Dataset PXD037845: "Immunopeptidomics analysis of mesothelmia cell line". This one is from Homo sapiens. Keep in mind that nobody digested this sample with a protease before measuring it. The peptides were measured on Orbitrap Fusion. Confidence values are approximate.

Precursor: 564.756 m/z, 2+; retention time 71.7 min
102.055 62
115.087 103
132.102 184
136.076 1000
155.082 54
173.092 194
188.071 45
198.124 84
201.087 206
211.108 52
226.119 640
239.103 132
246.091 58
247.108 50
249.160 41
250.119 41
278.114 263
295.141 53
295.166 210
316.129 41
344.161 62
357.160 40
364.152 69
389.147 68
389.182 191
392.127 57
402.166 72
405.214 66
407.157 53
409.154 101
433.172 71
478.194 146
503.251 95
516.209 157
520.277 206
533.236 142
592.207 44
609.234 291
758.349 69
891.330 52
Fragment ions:
  132.102 y1 +I
  295.166 y2 +Y
  520.277 y4 +PQ
  201.087 b2 +AE
  364.152 b3 +Y
  478.194 b4 +N
  609.234 b5 +M
  405.214 y3-18
  503.251 y4-17
  592.207 b5-17
  173.092 a2
  198.124 int PQ-28
  226.119 int PQ
  246.091 int NM
  250.119 int YN-28
  278.114 int YN
  357.160 int MPQ
  389.147 int EYN-18
  389.182 int PQY
  407.157 int EYN
  409.154 int YNM
  102.055 Imm-E
  136.076 Imm-Y
Top hit: AEYNMPQYI (confidence 99%)
Intensity explained: 77%